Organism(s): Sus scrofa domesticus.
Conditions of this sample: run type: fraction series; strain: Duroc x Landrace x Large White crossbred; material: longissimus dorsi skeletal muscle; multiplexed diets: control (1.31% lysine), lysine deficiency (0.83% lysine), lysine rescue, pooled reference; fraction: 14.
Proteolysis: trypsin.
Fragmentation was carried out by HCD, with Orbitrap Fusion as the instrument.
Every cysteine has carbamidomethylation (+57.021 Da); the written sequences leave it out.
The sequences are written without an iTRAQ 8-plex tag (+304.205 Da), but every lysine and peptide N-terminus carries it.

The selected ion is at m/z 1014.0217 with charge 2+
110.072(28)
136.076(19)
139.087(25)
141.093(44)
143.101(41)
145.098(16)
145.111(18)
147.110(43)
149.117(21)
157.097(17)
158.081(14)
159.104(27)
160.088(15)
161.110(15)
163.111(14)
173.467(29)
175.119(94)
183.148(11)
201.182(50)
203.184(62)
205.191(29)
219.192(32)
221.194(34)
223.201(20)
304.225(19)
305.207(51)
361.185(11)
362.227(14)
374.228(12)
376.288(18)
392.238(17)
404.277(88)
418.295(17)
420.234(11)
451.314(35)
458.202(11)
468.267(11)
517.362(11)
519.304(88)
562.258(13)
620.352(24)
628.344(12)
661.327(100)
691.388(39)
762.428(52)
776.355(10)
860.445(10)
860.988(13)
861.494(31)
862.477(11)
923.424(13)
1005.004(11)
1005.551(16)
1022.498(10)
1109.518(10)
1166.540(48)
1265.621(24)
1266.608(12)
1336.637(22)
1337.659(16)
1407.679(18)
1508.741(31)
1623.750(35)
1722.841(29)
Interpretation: VDTAAVGSVFDVSNADR
Assignment confidence: near certain
Theoretical neutral mass: 2026.0274 Da | Precursor error: +0.7 ppm | Share of listed intensity explained: 48% | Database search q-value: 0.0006 | Specificity: one end was not made by the enzyme | Residues the ladder does not order: S13-N14, A15-D16
Explained peaks: 175.119 = y1 +R, 361.185 = y3 +AD, 562.258 = y5 +SN, 661.327 = y6 +V, 776.355 = y7 +D, 923.424 = y8 +F, 1022.498 = y9 +V, 1109.518 = y10 +S, 1166.540 = y11 +G, 1265.621 = y12 +V, 1336.637 = y13 +A, 1407.679 = y14 +A, 1508.741 = y15 +T, 1623.750 = y16 +D, 404.277 = b1 +V, 519.304 = b2 +D, 620.352 = b3 +T, 691.388 = b4 +A, 762.428 = b5 +A, 861.494 = b6 +V, 1005.551 = b8 +GS, 458.202 = y4-NH3, 376.288 = a1, 1005.004 = p-H2O 2+, 157.097 = internal VG